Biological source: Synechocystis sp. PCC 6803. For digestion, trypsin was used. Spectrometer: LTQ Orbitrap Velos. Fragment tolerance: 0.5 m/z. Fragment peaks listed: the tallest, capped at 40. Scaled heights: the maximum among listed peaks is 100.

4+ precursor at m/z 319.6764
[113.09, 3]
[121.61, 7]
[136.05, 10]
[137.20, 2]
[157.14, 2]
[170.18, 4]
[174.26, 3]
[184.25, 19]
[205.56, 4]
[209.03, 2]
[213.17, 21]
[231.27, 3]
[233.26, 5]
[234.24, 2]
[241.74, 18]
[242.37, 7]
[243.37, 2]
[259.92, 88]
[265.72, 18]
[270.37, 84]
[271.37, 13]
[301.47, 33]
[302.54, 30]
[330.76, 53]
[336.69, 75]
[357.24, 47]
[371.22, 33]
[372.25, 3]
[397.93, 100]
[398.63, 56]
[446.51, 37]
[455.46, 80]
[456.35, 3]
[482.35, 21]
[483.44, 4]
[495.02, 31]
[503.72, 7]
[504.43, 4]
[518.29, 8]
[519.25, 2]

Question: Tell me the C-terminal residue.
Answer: That is lysine (K).

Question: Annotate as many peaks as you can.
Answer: {"371.22": "y3", "518.29": "y4", "397.93": "y6^2", "265.72": "y6^3", "455.46": "y7^2", "503.72": "y8^2", "270.37": "b2", "184.25": "b3^2", "482.35": "b4", "241.74": "b4^2", "136.05": "imm Y", "372.25": "y3 13C", "483.44": "b4 13C", "519.25": "y4 13C"}

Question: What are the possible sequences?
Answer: RLPDYLFHSK [0.98]